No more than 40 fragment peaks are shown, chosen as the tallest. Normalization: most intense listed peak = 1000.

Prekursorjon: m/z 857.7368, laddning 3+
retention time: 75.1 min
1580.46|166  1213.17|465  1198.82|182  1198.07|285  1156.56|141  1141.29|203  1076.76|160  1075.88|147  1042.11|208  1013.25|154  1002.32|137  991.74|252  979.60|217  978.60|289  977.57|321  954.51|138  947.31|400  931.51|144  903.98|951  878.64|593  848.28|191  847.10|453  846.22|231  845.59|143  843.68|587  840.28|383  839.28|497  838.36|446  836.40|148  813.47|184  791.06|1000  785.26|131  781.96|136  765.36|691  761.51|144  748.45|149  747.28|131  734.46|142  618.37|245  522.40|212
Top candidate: ISQSGEDMVEEM[Oxidation]DLIIFENDLK
Confidence in the match: 0.90
Order taken from the database: I1-V9, E11-D13, N19-D20
Annotated peaks:
  618.37 y5+
  765.36 y6+
  878.64 y7+
  991.74 y8+
  748.45 y12++
  947.31 b9+
  734.46 b13++
  1580.46 b14+
  791.06 b14++
  847.10 b15++
  903.98 b16++
  977.57 b17++
  1042.11 b18++
  1156.56 b20++
  1213.17 b21++
  747.28 y6-H2O+
  781.96 b14-H2O++
  838.36 b15-H2O++

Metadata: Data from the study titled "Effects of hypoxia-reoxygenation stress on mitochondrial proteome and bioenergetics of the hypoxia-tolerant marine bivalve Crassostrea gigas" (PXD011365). Taxon: Magallana gigas. Experimental condition: material: gill mitochondria. Protease: trypsin. The spectra were recorded with CID fragmentation. Expect fragment mass errors of up to 0.5 m/z.